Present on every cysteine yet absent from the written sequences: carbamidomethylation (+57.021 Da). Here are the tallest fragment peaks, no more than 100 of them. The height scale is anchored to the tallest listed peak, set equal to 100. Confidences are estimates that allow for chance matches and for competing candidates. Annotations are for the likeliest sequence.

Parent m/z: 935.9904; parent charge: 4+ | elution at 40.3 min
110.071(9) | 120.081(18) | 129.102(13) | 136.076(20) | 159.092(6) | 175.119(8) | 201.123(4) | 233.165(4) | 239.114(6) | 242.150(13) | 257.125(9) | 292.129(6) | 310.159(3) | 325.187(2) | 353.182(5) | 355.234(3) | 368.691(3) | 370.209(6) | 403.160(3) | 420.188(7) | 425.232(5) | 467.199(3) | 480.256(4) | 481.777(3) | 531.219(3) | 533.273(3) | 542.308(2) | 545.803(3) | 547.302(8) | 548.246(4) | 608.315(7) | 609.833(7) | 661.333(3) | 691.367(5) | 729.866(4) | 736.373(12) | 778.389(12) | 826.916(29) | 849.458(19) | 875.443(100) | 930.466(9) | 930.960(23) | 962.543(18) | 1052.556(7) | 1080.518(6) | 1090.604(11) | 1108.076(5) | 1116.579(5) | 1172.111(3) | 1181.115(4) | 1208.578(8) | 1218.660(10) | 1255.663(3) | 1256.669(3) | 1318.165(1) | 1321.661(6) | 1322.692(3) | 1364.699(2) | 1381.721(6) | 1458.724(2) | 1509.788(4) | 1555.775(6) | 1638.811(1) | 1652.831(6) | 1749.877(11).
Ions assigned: immonium H = 110.071; immonium Y = 136.076; y1 = 175.119; b2 = 239.114; int. QL = 242.150; int. QQ = 257.125; int. QY = 292.129; int. QIL = 355.234; b6²⁺ = 368.691; int. QLQ = 370.209; int. QQY = 420.188; b7²⁺ = 425.232; b4 = 480.256; b8²⁺ = 481.777; int. LQQY = 533.273; int. PPPHI = 542.308; b9²⁺ = 545.803; y4 = 547.302; int. QQYQ = 548.246; b5 = 608.315; b10²⁺ = 609.833; y11²⁺ = 661.333; b11²⁺ = 691.367; y12²⁺ = 729.866; b6 = 736.373; y13²⁺ = 778.389; y14²⁺ = 826.916; b7 = 849.458; y15²⁺ = 875.443; y16-H2O²⁺ = 930.466; y16-NH3²⁺ = 930.960; b8 = 962.543; y18²⁺ = 1052.556; y9 = 1080.518; b9 = 1090.604; y19-NH3²⁺ = 1108.076; y19²⁺ = 1116.579; y20-NH3²⁺ = 1172.111; y10 = 1208.578; b10 = 1218.660; y11 = 1321.661; b22-NH3²⁺ = 1322.692; b11-NH3 = 1364.699; b11 = 1381.721; y12 = 1458.724; b12 = 1509.788; y13 = 1555.775; y14 = 1652.831; y15 = 1749.877
First choice: HTQLQQILQQYQQIIQPPPHIQTMSVDMQLR, probability 99%
PTMs: none
Formula: C164H266N48O48S2
Theoretical neutral mass: 3739.9291 Da
Matched intensity: 86%
Bonds covered: 20 of 30
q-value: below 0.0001

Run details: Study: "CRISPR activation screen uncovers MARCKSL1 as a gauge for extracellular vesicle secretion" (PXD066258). The sample material stems from Homo sapiens. Digested with trypsin. Tandem mass spectra were obtained by HCD.